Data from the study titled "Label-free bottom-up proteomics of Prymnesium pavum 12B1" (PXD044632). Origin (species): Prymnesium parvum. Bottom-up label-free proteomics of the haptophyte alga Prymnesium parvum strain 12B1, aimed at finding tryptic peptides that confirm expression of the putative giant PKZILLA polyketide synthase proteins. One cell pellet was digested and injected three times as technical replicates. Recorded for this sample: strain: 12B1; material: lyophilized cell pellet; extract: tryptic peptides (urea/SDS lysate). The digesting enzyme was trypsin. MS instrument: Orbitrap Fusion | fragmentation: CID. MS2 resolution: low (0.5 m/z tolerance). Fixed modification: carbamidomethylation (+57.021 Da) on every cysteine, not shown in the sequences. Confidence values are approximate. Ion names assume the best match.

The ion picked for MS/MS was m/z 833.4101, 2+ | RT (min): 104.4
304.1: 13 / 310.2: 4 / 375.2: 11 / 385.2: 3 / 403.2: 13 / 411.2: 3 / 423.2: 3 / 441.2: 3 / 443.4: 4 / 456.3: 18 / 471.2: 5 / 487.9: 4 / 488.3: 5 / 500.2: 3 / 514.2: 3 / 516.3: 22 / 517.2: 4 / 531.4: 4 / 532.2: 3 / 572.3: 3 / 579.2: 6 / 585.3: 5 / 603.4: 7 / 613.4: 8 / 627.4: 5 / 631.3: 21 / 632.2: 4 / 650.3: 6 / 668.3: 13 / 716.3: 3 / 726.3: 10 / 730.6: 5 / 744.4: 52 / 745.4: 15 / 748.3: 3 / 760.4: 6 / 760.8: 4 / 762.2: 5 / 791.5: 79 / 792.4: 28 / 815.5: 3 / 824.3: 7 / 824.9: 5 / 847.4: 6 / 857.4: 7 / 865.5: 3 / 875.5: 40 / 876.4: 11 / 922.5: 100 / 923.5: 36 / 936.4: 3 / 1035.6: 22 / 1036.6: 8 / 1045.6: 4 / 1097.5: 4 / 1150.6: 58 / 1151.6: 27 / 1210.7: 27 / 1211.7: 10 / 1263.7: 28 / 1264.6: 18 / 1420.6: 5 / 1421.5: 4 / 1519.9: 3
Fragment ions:
531.4	y5
791.5	y7
922.5	y8
1035.6	y9
1150.6	y10
1263.7	y11
304.1	b3
403.2	b4
516.3	b5
631.3	b6
744.4	b7
875.5	b8
1264.6	b11
1420.6	b13
1519.9	b14
385.2	b4-H2O
613.4	b6-H2O
726.3	b7-H2O
857.4	b8-H2O
375.2	a4
488.3	a5
603.4	a6
847.4	a8
517.2	b5 iso1
632.2	b6 iso1
745.4	b7 iso1
792.4	y7 iso1
876.4	b8 iso1
923.5	y8 iso1
1036.6	y9 iso1
1151.6	y10 iso1
1421.5	b13 iso1
Interpretation: MGDVIDIMPYEGVVK - secure, 99%
PTMs: none
Error: -5.8 ppm
Protein: Aconitate hydratase B (AB1Y20_016560, A0AB34IB11)
Organism: Prymnesium parvum
Neutral mass: 1664.806 Da